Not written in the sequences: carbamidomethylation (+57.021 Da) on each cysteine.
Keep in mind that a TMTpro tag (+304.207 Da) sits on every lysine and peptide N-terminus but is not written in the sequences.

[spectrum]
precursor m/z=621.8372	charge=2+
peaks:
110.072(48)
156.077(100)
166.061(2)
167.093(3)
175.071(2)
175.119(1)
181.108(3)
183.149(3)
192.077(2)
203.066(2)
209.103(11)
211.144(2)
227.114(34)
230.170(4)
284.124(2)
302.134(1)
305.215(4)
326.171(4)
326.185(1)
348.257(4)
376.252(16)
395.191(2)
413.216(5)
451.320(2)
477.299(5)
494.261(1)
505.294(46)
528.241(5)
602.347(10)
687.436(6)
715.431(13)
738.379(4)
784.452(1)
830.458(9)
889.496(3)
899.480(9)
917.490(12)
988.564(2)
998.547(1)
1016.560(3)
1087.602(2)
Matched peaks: 110.07: immonium H; 156.08: y1; 175.07: int N[Deamidated]S-28; 183.15: int PL-28; 203.07: int N[Deamidated]S; 209.10: y2-18; 211.14: int PL; 227.11: y2; 284.12: int N[Deamidated]SV-18; 302.13: int N[Deamidated]SV; 305.22: cleaved tag; 326.17: int PLN[Deamidated]; 326.19: y3; 348.26: a1; 376.25: b1; 413.22: y4; 477.30: a2; 505.29: b2; 528.24: y5; 602.35: b3; 687.44: a4; 715.43: b4; 738.38: y7; 830.46: b5; 889.50: a6; 899.48: b6-18; 917.49: b6; 988.56: a7; 998.55: b7-18; 1016.56: b7; 1087.60: b8
Proposed peptide: AEPLN[Deamidated]SVAH (confidence 0.99)
Modifications: deamidation on N5
Formula: C48[13C]7H88N12[15N]2O18
Monoisotopic mass: 1241.6577 Da
Error: +1.8 ppm
Matched intensity: 95%
Backbone bonds with an ion: 8 of 8
Measured neutral mass: 1241.660 Da

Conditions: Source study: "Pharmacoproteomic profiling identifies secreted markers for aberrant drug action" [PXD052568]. Organism: Homo sapiens. Conditions of this sample: strain: HepaRG. The sample was digested using trypsin.